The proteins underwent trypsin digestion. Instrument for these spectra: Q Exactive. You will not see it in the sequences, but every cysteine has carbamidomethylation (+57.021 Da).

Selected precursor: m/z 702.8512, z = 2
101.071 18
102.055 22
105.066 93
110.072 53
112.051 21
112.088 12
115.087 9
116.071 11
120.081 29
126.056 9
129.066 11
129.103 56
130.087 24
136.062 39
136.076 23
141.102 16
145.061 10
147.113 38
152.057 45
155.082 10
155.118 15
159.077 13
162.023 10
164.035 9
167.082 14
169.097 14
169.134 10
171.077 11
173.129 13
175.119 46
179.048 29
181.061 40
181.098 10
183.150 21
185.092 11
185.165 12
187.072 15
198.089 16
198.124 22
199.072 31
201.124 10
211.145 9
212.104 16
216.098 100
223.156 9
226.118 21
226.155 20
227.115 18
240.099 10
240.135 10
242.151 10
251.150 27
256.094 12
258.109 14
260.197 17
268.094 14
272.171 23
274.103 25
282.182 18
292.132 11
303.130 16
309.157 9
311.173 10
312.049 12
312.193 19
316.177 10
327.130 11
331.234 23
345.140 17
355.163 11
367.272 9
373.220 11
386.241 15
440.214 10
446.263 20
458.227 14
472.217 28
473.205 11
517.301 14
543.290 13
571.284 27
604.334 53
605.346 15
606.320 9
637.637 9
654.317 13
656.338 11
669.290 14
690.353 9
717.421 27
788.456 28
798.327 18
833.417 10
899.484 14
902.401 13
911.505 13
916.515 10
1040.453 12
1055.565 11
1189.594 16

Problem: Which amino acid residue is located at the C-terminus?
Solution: Lysine (K).

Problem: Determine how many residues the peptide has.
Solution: It has 14 residues.

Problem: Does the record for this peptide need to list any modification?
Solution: None to report.

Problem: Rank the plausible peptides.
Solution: SQSGEQALSADALK
ID confidence: near certain, 99%

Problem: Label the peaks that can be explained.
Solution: 147.113 -> y1, 260.197 -> y2, 331.234 -> y3, 446.263 -> y4, 517.301 -> y5, 604.334 -> y6, 717.421 -> y7, 788.456 -> y8, 916.515 -> y9, 1189.594 -> y12, 216.098 -> b2, 303.130 -> b3, 129.103 -> y1-H2O, 130.087 -> y1-NH3, 899.484 -> y9-NH3, 198.089 -> b2-H2O, 199.072 -> b2-NH3, 256.094 -> internal-SGE-H2O, 258.109 -> internal-ADA, 274.103 -> internal-SGE, 345.140 -> internal-SADA, 101.071 -> imm. Q, 102.055 -> imm. E